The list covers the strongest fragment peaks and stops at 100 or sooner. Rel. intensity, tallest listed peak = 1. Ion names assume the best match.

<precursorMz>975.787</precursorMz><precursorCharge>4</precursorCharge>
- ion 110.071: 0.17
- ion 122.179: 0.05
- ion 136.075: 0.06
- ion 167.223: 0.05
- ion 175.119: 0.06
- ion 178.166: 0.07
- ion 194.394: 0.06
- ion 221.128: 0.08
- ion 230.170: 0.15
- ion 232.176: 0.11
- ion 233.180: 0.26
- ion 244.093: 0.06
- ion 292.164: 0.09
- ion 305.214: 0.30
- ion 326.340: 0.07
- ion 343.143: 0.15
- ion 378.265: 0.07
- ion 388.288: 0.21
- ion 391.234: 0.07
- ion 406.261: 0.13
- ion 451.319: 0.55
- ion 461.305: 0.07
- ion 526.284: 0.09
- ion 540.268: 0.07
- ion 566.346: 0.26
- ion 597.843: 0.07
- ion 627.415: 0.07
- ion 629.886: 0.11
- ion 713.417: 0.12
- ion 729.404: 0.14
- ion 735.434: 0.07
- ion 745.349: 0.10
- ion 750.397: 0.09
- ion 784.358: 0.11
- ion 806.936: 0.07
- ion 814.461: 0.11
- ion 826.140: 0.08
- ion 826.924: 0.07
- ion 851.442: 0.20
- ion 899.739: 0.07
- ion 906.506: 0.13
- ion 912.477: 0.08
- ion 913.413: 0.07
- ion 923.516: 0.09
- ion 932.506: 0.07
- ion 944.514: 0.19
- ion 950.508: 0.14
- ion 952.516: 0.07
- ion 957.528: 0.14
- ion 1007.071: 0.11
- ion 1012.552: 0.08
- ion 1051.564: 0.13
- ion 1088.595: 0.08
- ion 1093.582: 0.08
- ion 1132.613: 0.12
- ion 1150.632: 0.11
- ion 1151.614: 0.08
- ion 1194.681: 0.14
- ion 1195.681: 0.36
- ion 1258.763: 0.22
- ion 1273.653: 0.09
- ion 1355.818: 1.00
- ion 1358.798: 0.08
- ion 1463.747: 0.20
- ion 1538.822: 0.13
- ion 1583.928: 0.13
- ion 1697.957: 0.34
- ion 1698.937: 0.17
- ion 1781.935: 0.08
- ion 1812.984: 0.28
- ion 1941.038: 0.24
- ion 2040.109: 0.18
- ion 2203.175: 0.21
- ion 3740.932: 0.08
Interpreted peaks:
451.32,y1 +K[+304.2071]
566.35,y2 +D
729.40,y3 +Y
1258.76,y5 +PK[+304.2071]
629.89,y5^2
1355.82,y6 +P
735.43,y7^2 +N
406.26,b1 +[+304.2071]-T
750.40,b5
851.44,b6 +T
950.51,b7 +V
1051.56,b8 +T
1150.63,b9 +V
1697.96,b11 +K[+304.2071]D
1812.98,b12 +D
1941.04,b13 +Q
2040.11,b14 +V
2203.18,b15 +Y
932.51,b7-H2O
1132.61,b9-H2O
1093.58,b15-NH3^2
378.27,a1
244.09,int DQ
343.14,int PMN
627.42,int PPK[+304.2071]
136.08,immonium Y
305.21,cleaved tag
Ranking:
- [+304.2071]-TEGGTTVTVK[+304.2071]DDQVYPMNPPK[+304.2071]YDK[+304.2071]: 99%
Calculated monoisotopic mass: 3899.1133 Da
Bond coverage: 17 of 23
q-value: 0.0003
Protein's organism: Mus musculus
Stretches of unproven order: E2-T5, K10-D11, P16-M17, P20-K21

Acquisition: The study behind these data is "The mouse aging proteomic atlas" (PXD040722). Sampled organism(s): Mus musculus. Sample details: strain: C57BL/6J; genotype: wild type; mixed in run: ages 6, 15, 24 and 30 months. The proteins were cleaved with trypsin. MS/MS acquired on Orbitrap Fusion Lumos.